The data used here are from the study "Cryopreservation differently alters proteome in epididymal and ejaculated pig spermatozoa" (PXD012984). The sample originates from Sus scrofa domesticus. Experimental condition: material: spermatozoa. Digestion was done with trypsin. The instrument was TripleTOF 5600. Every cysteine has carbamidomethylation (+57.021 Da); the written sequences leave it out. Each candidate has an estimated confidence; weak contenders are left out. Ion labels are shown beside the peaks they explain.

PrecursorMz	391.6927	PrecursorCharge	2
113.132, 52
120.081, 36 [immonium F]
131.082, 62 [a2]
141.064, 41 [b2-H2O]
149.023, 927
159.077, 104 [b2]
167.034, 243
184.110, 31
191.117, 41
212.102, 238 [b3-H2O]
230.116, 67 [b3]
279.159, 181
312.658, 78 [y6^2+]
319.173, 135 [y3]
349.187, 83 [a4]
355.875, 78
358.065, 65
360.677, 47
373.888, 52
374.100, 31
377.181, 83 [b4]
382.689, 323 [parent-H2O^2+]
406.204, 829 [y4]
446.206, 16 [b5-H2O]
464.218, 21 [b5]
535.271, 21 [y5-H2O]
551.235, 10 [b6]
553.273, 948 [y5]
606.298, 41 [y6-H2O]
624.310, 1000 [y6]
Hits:
1) GTAFSSGR 99%
Mods: none | Chemical formula: C32H51N11O12 | Monoisotopic mass: 781.3719 Da | Error: -1.3 ppm | Share of listed intensity explained: 70% | Bonds covered: 5 of 7 | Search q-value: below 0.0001